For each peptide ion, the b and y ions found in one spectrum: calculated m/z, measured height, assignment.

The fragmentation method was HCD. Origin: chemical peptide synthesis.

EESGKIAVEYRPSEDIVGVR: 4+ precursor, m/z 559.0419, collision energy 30
175.1190 15 y1
215.6423 14 y4++
259.0925 6 b2
274.1874 5 y2
331.2088 100 y3
430.2773 87 y4
486.2614 2 y9++
543.3613 10 y5
564.3120 3 y10++
611.0073 4 y16+++
630.0144 5 y17+++
644.3250 4 b6
645.8437 42 y11++
658.3882 6 y6
659.0251 32 y18+++
680.3488 3 b12++
702.0393 5 y19+++
710.3650 61 y12++
715.3621 5 b7
723.8648 3 b13++
759.8992 28 y13++
788.3861 3 b14++
795.4177 30 y14++
845.8996 17 b15++
851.9598 13 y15++
902.4416 4 b16++
971.5156 4 y9

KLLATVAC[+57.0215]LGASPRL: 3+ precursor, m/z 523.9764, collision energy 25
132.1019 2 y1
193.1315 1 y3++
236.6475 2 y4++
242.1863 1 b2
272.1661 1 y5++
288.2030 1 y2
300.6768 1 y6++
313.7154 1 b6++
349.2340 9 b7++
355.2704 2 b3
357.2189 9 y7++
385.2558 11 y3
426.3075 4 b4
429.2493 11 b8++
437.2342 9 y8++
472.2878 25 y4
472.7527 2 y9++
485.7914 5 b9++
514.3021 6 b10++
522.2869 1 y10++
527.3552 4 b5
543.3250 21 y5
549.8206 1 b11++
572.8108 1 y11++
593.3367 1 b12++
600.3464 100 y6
626.4236 10 b6
697.4607 20 b7
713.4304 21 y7
857.4913 28 b8
873.4611 4 y8
944.4982 1 y9
970.5754 3 b9
1027.5969 2 b10

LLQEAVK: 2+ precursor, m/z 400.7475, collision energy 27
147.1128 14 y1
227.1754 20 b2
246.1812 9 y2
287.6634 2 y5++
317.2183 14 y3
344.2054 6 y6++
355.2340 2 b3
446.2609 17 y4
555.3137 1 b5
574.3195 100 y5
687.4036 67 y6

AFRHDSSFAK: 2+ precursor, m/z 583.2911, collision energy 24
147.1128 61 y1
218.1499 50 y2
365.2183 11 y3
375.2139 12 b3
401.1855 12 b7++
452.2504 5 y4
474.7198 41 b8++
510.2383 80 b9++
512.2728 5 b4
539.2824 75 y5
627.2997 79 b5
654.3093 7 y6
714.3318 6 b6
791.3682 12 y7
801.3638 15 b7
948.4323 49 b8
1019.4694 100 b9

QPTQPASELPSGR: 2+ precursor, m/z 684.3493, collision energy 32
175.1190 3 y1
226.1186 3 b2
232.1404 2 y2
319.1725 2 y3
327.1663 19 b3
416.2252 32 y4
455.2249 2 b4
457.2405 12 y9++
521.2698 1 y10++
529.3093 18 y5
620.3200 1 y12++
658.3519 9 y6
710.3468 1 b7
745.3839 23 y7
816.4210 12 y8
913.4738 100 y9
1041.5323 4 y10
1142.5801 18 y11
1193.5797 1 b12
1239.6328 1 y12

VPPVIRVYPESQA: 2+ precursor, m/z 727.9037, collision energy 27
197.1284 30 b2
218.1135 4 y2
294.1812 2 b3
305.1456 6 y3
393.2496 2 b4
434.1881 1 y4
462.7869 1 b8++
506.3337 1 b5
511.3133 1 b9++
531.2409 21 y5
575.8346 1 b10++
619.3506 1 b11++
629.8431 3 y11++
662.4348 2 b6
678.3695 100 y12++
683.3799 4 b12++
694.3043 3 y6
761.5032 3 b7
793.3727 1 y7
924.5665 18 b8
949.4738 2 y8
1021.6193 1 b9
1062.5579 2 y9
1150.6619 5 b10
1161.6262 2 y10
1237.6940 4 b11
1258.6790 49 y11
1355.7318 1 y12

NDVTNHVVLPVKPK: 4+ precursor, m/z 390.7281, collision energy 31
147.1128 24 y1
230.0771 11 b2
244.1656 47 y2
284.6945 47 y5++
329.1456 1 b3
339.5587 3 y9+++
341.2365 5 y6++
372.2605 21 y3
377.5730 9 y10+++
411.2556 10 y11+++
471.3289 14 y4
508.8344 6 y9++
568.3817 100 y5
616.3797 7 y11++
681.4658 10 y6
780.5342 6 y7
879.6026 2 y8

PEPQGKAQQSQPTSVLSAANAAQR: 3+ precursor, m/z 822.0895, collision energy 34
175.1190 15 y1
227.1026 45 b2
303.1775 4 y2
324.1554 3 b3
374.2146 7 y3
445.2518 7 y4
452.2140 7 b4
509.2354 4 b5
526.2620 6 b10++
559.2947 15 y5
590.2913 1 b11++
630.3318 32 y6
637.3304 5 b6
643.3466 3 y13++
689.3415 1 b13++
701.3689 36 y7
707.3759 1 y14++
708.3675 4 b7
732.8575 1 b14++
788.4009 100 y8
836.4261 4 b8
882.4498 1 b17++
901.4850 76 y9
953.4869 20 b19++
964.4847 4 b9
978.5165 1 y19++
1000.5534 20 y10
1007.0272 2 y20++
1051.5167 3 b10
1087.5854 31 y11
1119.5829 6 y22++
1179.5753 9 b11
1188.6332 14 y12
1285.6859 66 y13
1413.7445 3 y14
1500.7765 5 y15
1628.8351 2 y16
1827.9308 2 y18

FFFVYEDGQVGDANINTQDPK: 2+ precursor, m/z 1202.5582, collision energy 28
244.1656 60 y2
295.1441 38 b2
359.1925 7 y3
442.2125 58 b3
541.2809 27 b4
588.2988 11 y5
702.3417 37 y6
704.3442 17 b5
815.4258 6 y7
833.3868 8 b6
948.4138 7 b7
1000.5058 12 y9
1115.5327 9 y10
1133.4939 17 b9
1172.5542 100 y11
1232.5623 11 b10
1271.6227 32 y12
1456.7026 10 y14

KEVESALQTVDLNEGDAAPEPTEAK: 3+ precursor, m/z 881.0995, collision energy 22
147.1128 2 y1
218.1499 6 y2
258.1448 1 b2
347.1925 2 y3
357.2133 3 b3
386.1978 19 y7++
421.7163 3 y8++
443.2375 1 b8++
448.2402 1 y4
486.2558 5 b4
493.7613 5 b9++
543.2955 2 b10++
545.2930 23 y5
573.2878 2 b5
600.8090 10 b11++
607.7804 1 y12++
644.3250 6 b6
657.3510 5 b12++
664.8019 3 y13++
674.3356 2 y6
714.3724 7 b13++
721.3439 2 y14++
757.4091 12 b7
771.3883 100 y7
778.8937 25 b14++
807.4045 3 b15++
828.3916 3 y16++
842.4254 34 y8
864.9180 14 b16++
878.9154 4 y17++
885.4677 15 b8
900.4365 16 b17++
913.4625 20 y9
935.9551 15 b18++
942.9447 3 y18++
986.5153 6 b9
999.4868 2 y19++
1028.4895 9 y10
1049.0028 3 b20++
1085.5110 32 y11
1200.6107 8 b11
1212.5742 2 b23++
1214.5536 7 y12
1313.6947 7 b12
1328.5964 7 y13
1427.7377 2 b13
1441.6805 1 y14
1556.7075 5 y15
1870.9028 2 b18

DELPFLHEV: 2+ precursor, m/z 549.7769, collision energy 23
118.0863 1 y1
245.0768 80 b2
358.1609 19 b3
371.2001 25 y6++
384.1878 5 y3
427.7422 15 y7++
455.2137 2 b4
497.2718 2 y4
644.3402 5 y5
741.3930 100 y6
854.4771 14 y7

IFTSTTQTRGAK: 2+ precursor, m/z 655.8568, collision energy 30
147.1128 13 y1
218.1499 1 y2
261.1598 50 b2
275.1714 4 y3
362.2074 14 b3
431.2725 3 y4
431.7407 5 y8++
449.2395 1 b4
475.2567 15 y9++
525.7805 78 y10++
532.3202 8 y5
550.2871 1 b5
582.8040 1 b11++
599.3148 64 y11++
660.3787 14 y6
761.4265 28 y7
862.4741 25 y8
949.5061 43 y9
1036.5422 3 b9
1050.5538 100 y10
1093.5636 1 b10
1164.6007 7 b11
1197.6222 11 y11

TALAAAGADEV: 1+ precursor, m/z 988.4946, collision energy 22
173.0921 1 b2
286.1761 7 b3
357.2133 15 b4
362.1558 4 y3
428.2504 48 b5
433.1929 1 y4
490.2144 12 y5
499.2875 99 b6
556.3090 55 b7
561.2515 93 y6
627.3461 90 b8
632.2886 64 y7
703.3257 30 y8
742.3730 64 b9
816.4098 21 y9
871.4156 100 b10
887.4469 1 y10

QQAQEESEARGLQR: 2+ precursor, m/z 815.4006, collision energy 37
175.1190 100 y1
257.1244 37 b2
303.1775 12 y2
328.1616 49 b3
416.2616 11 y3
458.7516 46 y8++
473.2831 53 y4
523.2729 31 y9++
687.3420 19 y12++
700.4213 24 y6
751.3713 15 y13++
916.4959 14 y8
1045.5385 18 y9
1373.6768 11 y12
1455.6823 26 b13